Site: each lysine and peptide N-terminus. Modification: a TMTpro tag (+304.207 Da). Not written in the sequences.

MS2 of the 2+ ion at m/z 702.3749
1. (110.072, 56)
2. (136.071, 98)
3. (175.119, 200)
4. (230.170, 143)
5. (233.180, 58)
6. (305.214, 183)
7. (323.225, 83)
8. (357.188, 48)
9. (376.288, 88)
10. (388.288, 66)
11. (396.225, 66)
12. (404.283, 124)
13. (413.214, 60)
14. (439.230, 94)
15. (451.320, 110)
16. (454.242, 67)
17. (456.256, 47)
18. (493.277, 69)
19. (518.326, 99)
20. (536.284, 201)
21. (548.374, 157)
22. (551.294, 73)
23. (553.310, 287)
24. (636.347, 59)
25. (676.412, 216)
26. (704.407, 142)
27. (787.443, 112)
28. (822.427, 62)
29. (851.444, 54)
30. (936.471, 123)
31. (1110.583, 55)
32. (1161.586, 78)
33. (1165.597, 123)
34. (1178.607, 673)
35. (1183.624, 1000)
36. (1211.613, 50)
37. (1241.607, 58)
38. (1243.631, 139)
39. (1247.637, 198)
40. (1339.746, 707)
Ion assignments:
y1 +R	175.119
y4 +PPS	456.256
y5 +P	553.310
b1 +V	404.283
b2 +N	518.326
b3 +W	704.407
b4 +M[Oxidation]	851.444
y4-NH3	439.230
y5-NH3	536.284
y6-CH4SO	636.347
y7-CH4SO	822.427
y8-CH4SO	936.471
b4-CH4SO	787.443
b8-H2O	1211.613
a1	376.288
a3	676.412
whole tag	305.214
Suggested sequence: VNWM[Oxidation]PPPSR
Chance of being right: 0.99
Not ruled out: none
Modified residues: oxidation on M4 | Molecular formula: C57[13C]7H99N15[15N]2O16S | Share of listed intensity explained: 34% | Bonds covered: 6 of 8 | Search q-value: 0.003 | Residues the ladder does not order: P6-S8

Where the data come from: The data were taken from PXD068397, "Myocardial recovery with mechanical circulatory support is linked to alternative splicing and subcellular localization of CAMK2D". In terms of species, the sample is from Homo sapiens. Proteins were subjected to digestion with trypsin. Source instrument: Q Exactive HF-X. Note that fragments of known charge are reported as if singly charged.